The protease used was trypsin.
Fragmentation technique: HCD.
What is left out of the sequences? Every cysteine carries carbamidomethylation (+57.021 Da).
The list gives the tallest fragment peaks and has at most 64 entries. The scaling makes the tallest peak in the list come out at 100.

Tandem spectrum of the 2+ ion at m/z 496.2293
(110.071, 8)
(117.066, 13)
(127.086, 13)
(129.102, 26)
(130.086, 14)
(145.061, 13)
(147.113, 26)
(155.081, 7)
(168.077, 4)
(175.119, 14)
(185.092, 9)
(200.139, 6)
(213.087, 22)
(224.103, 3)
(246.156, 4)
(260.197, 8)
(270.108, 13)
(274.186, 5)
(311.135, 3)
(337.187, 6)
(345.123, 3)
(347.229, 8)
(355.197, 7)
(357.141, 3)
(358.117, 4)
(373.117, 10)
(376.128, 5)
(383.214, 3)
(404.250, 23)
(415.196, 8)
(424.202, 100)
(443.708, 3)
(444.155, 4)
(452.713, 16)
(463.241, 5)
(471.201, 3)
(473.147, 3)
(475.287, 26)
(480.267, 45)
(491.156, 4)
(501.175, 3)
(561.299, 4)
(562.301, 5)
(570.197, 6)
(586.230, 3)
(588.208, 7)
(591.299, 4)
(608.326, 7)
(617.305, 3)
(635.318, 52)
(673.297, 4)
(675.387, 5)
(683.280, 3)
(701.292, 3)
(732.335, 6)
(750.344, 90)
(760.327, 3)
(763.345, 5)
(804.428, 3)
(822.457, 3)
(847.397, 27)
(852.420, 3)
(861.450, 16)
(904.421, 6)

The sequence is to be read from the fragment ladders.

Precursor at m/z 496.2293 and 2+, hence neutral mass 990.444 Da.

Reading from the C-terminal end, the y series starts at water plus a proton (19.018):
y1 147.113: +128.095 = K
y2 260.197: +113.084 = L/I
y3 347.229: +87.032 = S
y4 404.250: +57.021 = G
y5 475.287: +71.037 = A
y6 635.318: +160.031 = C(+57.02)
y7 750.344: +115.026 = D
y8 847.397: +97.053 = P
y9 904.421: +57.024 = G
Remainder from the last y ion to MH+: 87.03 = S

b series, N-terminal residue first, counted from a proton (1.007):
b2 145.061: +144.054 = a gap that could be G + S
b4 357.141: +212.080 = a gap that could be D + P
b6 588.208: +231.067 = a gap that could be A + C(+57.02)

Result: SGPDCAGSLK, 990.444 Da (calculated). The mass differences alone cannot distinguish L from I.

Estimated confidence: 99%
Fragment matches: 117.066 a2, 127.086 int. GP-CO, 129.102 y1-H2O, 130.086 y1-NH3, 145.061 b2, 147.113 y1, 155.081 int. GP, 185.092 int. PD-CO, 213.087 int. PD, 224.103 b3-H2O, 260.197 y2, 270.108 int. GPD, 347.229 y3, 357.141 b4, 373.117 int. PDC, 376.128 int. CAGS, 404.250 y4, 415.196 y8-H2O(2+), 424.202 y8(2+), 443.708 y9-H2O(2+), 444.155 int. PDCA, 452.713 y9(2+), 475.287 y5, 501.175 int. PDCAG, 570.197 b6-H2O, 588.208 b6, 617.305 y6-H2O, 635.318 y6, 732.335 y7-H2O, 750.344 y7, 847.397 y8, 904.421 y9